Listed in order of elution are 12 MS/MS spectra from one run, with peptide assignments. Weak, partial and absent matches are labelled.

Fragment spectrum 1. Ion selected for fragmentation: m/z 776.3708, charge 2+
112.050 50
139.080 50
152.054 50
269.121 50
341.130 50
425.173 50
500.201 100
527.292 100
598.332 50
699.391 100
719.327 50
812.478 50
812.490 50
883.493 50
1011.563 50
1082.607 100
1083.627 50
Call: SS(ph)GGTAGAALTAPSAPR
Reliability: low
Other candidates: S(ph)SGGTAGAALTAPSAPR, low; SSGGT(ph)AGAALTAPSAPR, very low
Fragment matches (top candidate): b7-H3PO4 (500.201), y5 (527.292), y7 (699.391), y12 (1082.607), y6 (598.332), y8 (812.478), y9 (883.493), y11 (1011.563)

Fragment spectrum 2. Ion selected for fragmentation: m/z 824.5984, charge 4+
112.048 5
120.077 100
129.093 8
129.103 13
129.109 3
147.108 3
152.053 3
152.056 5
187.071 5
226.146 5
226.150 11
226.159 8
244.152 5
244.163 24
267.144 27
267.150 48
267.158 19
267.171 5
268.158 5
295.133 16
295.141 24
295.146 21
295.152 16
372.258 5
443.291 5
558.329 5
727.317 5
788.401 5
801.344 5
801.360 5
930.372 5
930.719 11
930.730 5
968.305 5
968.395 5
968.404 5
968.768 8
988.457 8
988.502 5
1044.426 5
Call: FFLGQDRDDEDGS(ph)DKEGEGEGDEEDAKPK isolated at M+1
Reliability: low
Other candidates: none
Fragment matches: a2 (267.150), y2 (244.163), b2 (295.146), y1-H2O (129.103), y9 (988.457), y3 (372.258), y4 (443.291), y5 (558.329)

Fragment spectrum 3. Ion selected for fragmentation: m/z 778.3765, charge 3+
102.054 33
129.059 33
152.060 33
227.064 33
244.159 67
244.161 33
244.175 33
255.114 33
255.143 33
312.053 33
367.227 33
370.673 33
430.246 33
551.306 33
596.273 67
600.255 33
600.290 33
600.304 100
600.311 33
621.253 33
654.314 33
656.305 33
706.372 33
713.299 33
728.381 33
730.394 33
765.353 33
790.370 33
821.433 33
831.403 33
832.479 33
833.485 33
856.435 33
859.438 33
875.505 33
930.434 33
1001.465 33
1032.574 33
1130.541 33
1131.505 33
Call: DRPIS(ph)PLAAEAM(ox)QQQGGGGGAPK isolated at M+1
Reliability: low
Other candidates: none
Fragment matches: Imm-E (102.054), y2 (244.161), b2-NH3 (255.114), y8 (600.311), y9 (728.381), b8-H3PO4 (832.479), b8-H3PO4 iso1 (833.485), y10 (856.435), b8 (930.434), b9 (1001.465), b10 (1130.541), y12 (1131.505)

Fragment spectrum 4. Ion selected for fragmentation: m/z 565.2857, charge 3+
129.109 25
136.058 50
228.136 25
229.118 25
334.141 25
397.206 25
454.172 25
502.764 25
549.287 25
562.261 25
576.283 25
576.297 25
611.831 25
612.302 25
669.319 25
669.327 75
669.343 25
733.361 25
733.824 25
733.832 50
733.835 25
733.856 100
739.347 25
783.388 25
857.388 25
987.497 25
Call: GAVEDAFVATDRETGR
Reliability: fairly high
Other candidates: none
Mods: none
Precursor mass error: +16.8 ppm
Intensity explained: 42%
Bonds covered: 6 of 15
Fragment matches: y13++ (733.856), y12++ (669.327), b3 (228.136), internal DAF (334.141), y9++ (502.764), y10++ (576.297), y6 (733.361), y14++ (783.388), y9-NH3 (987.497)

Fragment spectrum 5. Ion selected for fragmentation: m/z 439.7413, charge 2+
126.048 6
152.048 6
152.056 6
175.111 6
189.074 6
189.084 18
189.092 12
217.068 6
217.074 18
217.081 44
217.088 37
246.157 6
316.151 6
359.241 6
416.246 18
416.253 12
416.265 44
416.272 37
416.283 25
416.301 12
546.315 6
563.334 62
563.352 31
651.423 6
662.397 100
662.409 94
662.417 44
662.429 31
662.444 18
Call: SEVFGLAR
Reliability: high
Other candidates: none
Mods: none
Precursor mass error: +2.6 ppm
Intensity explained: 39%
Bonds covered: 5 of 7
Fragment matches: y6 (662.397), y5 (563.334), b2 (217.081), y4 (416.265), a2 (189.084), y2 (246.157), b3 (316.151), y3 (359.241)

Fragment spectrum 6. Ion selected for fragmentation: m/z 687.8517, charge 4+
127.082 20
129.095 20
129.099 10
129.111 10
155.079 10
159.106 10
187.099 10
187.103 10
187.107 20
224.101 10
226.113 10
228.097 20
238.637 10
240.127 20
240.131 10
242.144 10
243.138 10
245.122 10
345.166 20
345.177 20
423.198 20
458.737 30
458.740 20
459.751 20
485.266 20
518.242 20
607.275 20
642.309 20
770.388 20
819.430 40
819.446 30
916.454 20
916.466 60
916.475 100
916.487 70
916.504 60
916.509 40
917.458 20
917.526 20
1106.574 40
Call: VSSAVAGSNLKPS(ph)PSGQALPGASSLEQK isolated at M+1
Reliability: low
Other candidates: VSSAVAGSNLKPSPS(ph)GQALPGASSLEQK isolated at M+1, very low; VSSAVAGS(ph)NLKPSPSGQALPGASSLEQK isolated at M+1, very low
Fragment matches (top candidate): y9 (916.475), y8 (819.430), b2 (187.107), b4 (345.177), y9++ (458.740), b19++ (916.454)

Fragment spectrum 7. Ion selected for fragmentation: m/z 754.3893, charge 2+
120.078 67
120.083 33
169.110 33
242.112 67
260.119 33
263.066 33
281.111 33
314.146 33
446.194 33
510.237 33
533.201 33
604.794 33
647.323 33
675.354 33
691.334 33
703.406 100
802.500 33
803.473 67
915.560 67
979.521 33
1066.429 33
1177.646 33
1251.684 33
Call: SATADM(ox)IVVESLAGK
Reliability: fairly high
Other candidates: none
Mods: oxidation on M6
Precursor mass error: +2.7 ppm
Intensity explained: 34%
Bonds covered: 5 of 14
Fragment matches: y7 (703.406), b3-H2O (242.112), y9 (915.560), b5 (446.194), y13++ (675.354), y11 (1177.646)

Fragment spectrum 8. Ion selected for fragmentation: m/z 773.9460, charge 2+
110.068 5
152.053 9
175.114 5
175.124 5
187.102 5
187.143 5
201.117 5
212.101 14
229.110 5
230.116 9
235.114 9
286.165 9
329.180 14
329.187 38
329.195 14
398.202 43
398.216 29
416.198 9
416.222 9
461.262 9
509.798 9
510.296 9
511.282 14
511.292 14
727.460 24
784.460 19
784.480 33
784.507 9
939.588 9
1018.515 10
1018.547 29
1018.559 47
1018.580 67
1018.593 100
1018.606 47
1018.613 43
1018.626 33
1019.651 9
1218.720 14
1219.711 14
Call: (carb)-SVVSIPHGPSIIAAR
Reliability: fairly high
Other candidates: none
Mods: carbamylation on the N-terminus
Precursor mass error: +9.5 ppm
Intensity explained: 30%
Bonds covered: 7 of 14
Fragment matches: y10 (1018.580), b4-H2O (398.202), y7 (727.460), y8 (784.460), b2-H2O (212.101), b3 (329.180), b5-H2O (511.292), b2 (230.116), b4 (416.222), y9++ (461.262), y10++ (509.798), y10++ iso1 (510.296)

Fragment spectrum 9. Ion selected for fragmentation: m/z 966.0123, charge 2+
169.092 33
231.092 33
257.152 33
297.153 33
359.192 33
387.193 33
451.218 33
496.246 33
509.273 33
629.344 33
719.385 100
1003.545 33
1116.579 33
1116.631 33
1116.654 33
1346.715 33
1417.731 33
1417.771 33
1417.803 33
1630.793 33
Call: NSVGGVATEINAVNFVSPR
Reliability: fairly high
Other candidates: none
Mods: none
Precursor mass error: +9.9 ppm
Intensity explained: 36%
Bonds covered: 5 of 18
Fragment matches: y6 (719.385), b6-H2O (496.246), y9 (1003.545), y10 (1116.631), y12 (1346.715), y13 (1417.731)

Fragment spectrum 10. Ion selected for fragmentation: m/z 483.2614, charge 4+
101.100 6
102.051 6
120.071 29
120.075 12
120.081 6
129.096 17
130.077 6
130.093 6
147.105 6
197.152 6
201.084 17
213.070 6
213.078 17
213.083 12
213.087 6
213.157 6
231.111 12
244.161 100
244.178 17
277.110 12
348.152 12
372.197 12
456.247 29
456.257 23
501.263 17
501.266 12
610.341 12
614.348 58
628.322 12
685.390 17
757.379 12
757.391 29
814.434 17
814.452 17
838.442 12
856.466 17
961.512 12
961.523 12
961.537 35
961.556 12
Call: KIGDSLAEFLVEATPDPK
Reliability: fairly high
Other candidates: none
Mods: none
Precursor mass error: +3.6 ppm
Intensity explained: 27%
Bonds covered: 8 of 17
Fragment matches: b6 (614.348), y4 (456.247), b7 (685.390), b8 (814.434), b5 (501.266), y6 (628.322), y7 (757.379), y8-H2O (838.442), b9 (961.512), Imm-F (120.081)

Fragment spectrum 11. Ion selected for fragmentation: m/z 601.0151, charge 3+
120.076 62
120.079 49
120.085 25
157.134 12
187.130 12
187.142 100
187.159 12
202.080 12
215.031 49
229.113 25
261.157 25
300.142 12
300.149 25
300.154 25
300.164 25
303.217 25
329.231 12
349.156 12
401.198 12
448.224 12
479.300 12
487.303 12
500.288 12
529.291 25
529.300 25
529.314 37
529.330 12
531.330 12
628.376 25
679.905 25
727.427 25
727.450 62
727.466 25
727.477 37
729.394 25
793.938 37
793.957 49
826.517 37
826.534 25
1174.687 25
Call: TLLDALNSFVVVPERK
Reliability: high
Other candidates: none
Mods: none
Precursor mass error: +5.0 ppm
Intensity explained: 43%
Bonds covered: 9 of 15
Fragment matches: a2 (187.142), y6 (727.450), Imm-F (120.079), y14++ (793.957), y4 (529.314), y7 (826.517), y2 (303.217), y5 (628.376), y12++ (679.905), y10 (1174.687), internal NSF (349.156), internal NSFV (448.224), y8++ (487.303)

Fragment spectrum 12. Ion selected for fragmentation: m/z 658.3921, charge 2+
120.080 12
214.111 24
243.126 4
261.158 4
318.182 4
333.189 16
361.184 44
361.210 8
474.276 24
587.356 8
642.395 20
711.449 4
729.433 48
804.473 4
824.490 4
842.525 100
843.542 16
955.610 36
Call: (carb)-GLFIISPTGVLR
Reliability: low
Other candidates: none
Fragment matches: y8 (842.525), y7 (729.433), b3 (361.184), y9 (955.610), b4 (474.276), y6 (642.395), a3 (333.189), Imm-F (120.080), b5 (587.356), y8-H2O (824.490)

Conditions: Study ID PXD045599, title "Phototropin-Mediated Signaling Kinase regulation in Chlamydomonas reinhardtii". The sample is from Chlamydomonas reinhardtii. Proteins were cut into peptides with trypsin. Data were collected on TripleTOF 5600.